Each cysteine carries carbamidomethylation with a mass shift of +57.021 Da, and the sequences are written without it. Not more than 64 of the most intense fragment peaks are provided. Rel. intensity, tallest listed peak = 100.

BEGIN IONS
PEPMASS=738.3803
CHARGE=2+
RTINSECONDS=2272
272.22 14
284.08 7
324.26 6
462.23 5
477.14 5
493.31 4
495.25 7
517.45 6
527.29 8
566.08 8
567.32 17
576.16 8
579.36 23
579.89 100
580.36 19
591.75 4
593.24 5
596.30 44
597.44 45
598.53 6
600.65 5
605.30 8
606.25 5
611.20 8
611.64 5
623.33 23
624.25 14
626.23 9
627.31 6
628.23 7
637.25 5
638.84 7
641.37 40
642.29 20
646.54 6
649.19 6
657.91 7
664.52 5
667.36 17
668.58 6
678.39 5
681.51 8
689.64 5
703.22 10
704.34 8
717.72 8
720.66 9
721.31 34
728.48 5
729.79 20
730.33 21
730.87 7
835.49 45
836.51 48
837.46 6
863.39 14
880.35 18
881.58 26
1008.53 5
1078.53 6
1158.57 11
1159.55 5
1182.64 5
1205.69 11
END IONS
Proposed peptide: GSSSPPQPAAPVQPR (probable)
Elemental formula: C63H102N20O21; Mass error: -4.6 ppm; Bonds covered: 4 of 14; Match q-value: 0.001; Protein: Phosphoribosyl-AMP cyclohydrolase domain-containing protein (AB1Y20_014438, A0AB34IEB8); Precursor neutral mass: 1474.746 Da; Residues whose order the peaks leave open: G1-Q7, P8-A9, P11-Q13, P14-R15
Annotated peaks: 835.49 = y8, 596.30 = y5, 641.37 = b7, 721.31 = b8-NH3, 579.36 = y5-NH3 or y11++, 623.33 = b7-H2O or y12++, 730.33 = prec-NH3++, 642.29 = b7 isotope, 880.35 = b10, 667.36 = y6, 272.22 = y2, 863.39 = b10-NH3, 495.25 = b6-H2O

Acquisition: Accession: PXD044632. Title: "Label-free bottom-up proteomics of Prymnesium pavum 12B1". Organism of origin: Prymnesium parvum. Recorded for this sample: strain: 12B1; material: lyophilized cell pellet; extract: tryptic peptides (urea/SDS lysate). The digest was prepared with trypsin. Instrument: Orbitrap Fusion, CID. Low-resolution MS/MS; allow 0.5 m/z on fragment masses.